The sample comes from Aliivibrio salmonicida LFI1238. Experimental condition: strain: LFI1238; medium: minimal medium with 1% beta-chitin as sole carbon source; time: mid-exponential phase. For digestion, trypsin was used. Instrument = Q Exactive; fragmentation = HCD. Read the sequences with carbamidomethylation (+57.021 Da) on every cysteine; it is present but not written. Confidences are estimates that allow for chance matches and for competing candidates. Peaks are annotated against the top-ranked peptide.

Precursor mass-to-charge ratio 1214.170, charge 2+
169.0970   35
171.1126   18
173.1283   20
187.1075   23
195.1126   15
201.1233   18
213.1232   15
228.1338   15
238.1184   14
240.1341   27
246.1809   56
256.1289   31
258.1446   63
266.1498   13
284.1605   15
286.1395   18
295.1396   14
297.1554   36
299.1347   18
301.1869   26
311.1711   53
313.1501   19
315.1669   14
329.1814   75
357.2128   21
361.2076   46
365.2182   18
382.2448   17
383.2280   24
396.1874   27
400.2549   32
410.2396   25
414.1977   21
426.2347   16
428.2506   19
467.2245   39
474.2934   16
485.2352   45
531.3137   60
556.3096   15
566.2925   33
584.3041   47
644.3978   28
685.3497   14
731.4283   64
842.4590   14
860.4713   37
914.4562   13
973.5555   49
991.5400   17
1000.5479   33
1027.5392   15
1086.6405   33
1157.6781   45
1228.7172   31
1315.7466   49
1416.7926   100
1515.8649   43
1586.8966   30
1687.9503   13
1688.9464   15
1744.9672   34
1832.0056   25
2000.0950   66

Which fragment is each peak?
246.1809 (y2 +VK), 361.2076 (y3 +D), 474.2934 (y4 +I), 531.3137 (y5 +G), 644.3978 (y6 +L), 731.4283 (y7 +S), 860.4713 (y8 +E), 973.5555 (y9 +L), 1086.6405 (y10 +L), 1157.6781 (y11 +A), 1228.7172 (y12 +A), 1315.7466 (y13 +S), 1416.7926 (y14 +T), 1515.8649 (y15 +V), 1586.8966 (y16 +A), 1687.9503 (y17 +T), 1744.9672 (y18 +G), 1832.0056 (y19 +S), 2000.0950 (y21 +PA), 1000.5479 (y21++), 187.1075 (b2 +VS), 357.2128 (b4 +LG), 428.2506 (b5 +A), 842.4590 (y8-H2O), 991.5400 (y21-H2O++), 169.0970 (b2-H2O), 410.2396 (b5-H2O), 400.2549 (a5), 171.1126 (LG internal), 173.1283 (SL-CO internal), 201.1233 (SL internal), 238.1184 (PAS-H2O internal), 240.1341 (APA internal), 256.1289 (PAS internal), 258.1446 (SLG internal), 286.1395 (GID internal), 297.1554 (GAPA internal), 313.1501 (PASG internal), 329.1814 (SLGA internal), 414.1977 (PASGT internal), 485.2352 (PASGTA internal), 1688.9464 (y17 isotope)

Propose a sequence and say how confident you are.
VSLGAPASGTAVTSAALLESLGIDVK
Confidence in the match: 99%